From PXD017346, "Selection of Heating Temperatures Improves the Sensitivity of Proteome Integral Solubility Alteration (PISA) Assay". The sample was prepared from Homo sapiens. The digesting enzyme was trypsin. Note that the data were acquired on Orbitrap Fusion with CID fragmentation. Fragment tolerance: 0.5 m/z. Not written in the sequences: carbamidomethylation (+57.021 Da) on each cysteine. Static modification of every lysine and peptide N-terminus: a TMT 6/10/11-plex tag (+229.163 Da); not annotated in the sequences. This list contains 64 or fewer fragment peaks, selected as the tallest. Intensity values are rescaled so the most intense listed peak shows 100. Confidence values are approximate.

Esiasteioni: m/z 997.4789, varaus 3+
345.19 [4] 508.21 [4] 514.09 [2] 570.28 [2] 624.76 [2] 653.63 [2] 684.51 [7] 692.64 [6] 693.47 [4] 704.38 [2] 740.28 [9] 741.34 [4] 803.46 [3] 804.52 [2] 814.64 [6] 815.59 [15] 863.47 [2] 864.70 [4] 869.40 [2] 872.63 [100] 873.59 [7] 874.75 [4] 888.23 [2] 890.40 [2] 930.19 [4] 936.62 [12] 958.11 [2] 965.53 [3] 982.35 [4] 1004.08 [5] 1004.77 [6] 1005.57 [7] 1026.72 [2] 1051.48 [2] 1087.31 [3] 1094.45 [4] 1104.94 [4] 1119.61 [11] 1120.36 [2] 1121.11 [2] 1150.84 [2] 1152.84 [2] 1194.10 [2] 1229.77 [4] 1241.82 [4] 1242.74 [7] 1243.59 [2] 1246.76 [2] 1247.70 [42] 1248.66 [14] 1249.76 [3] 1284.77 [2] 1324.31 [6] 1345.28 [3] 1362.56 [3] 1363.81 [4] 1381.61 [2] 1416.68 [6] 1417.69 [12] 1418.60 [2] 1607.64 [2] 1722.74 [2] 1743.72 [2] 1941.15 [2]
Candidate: DYPVVSIEDPFDQDDWGAWQK, carrying a sodium ion in place of a proton (+21.982 Da) at an undetermined site (prob. 0.90)
Species: Homo sapiens
Measured neutral mass: 2989.415 Da
Annotated peaks:
345.19 [4](b1+) 508.21 [4](b2+) 514.09 [2](?) 570.28 [2](?) 624.76 [2](?) 653.63 [2](?) 684.51 [7](?) 692.64 [6](?) 693.47 [4](?) 704.38 [2](b4+) 740.28 [9](?) 741.34 [4](?) 803.46 [3](b5+) 804.52 [2](b5+ isotope) 814.64 [6](?) 815.59 [15](?) 863.47 [2](y12-H2O++) 864.70 [4](?) 869.40 [2](?) 872.63 [100](y12++) 873.59 [7](?) 874.75 [4](?) 888.23 [2](?) 890.40 [2](b6+) 930.19 [4](y13++) 936.62 [12](b14++) 958.11 [2](?) 965.53 [3](?) 982.35 [4](?) 1004.08 [5](?) 1004.77 [6](y6+) 1005.57 [7](?) 1026.72 [2](?) 1051.48 [2](?) 1087.31 [3](b16++) 1094.45 [4](y16++) 1104.94 [4](?) 1119.61 [11](y7+) 1120.36 [2](?) 1121.11 [2](?) 1150.84 [2](?) 1152.84 [2](?) 1194.10 [2](?) 1229.77 [4](b9-H2O+) 1241.82 [4](?) 1242.74 [7](?) 1243.59 [2](?) 1246.76 [2](?) 1247.70 [42](b9+) 1248.66 [14](b9+ isotope) 1249.76 [3](?) 1284.77 [2](?) 1324.31 [6](?) 1345.28 [3](?) 1362.56 [3](y9+) 1363.81 [4](?) 1381.61 [2](?) 1416.68 [6](?) 1417.69 [12](?) 1418.60 [2](?) 1607.64 [2](?) 1722.74 [2](?) 1743.72 [2](y12+) 1941.15 [2](?)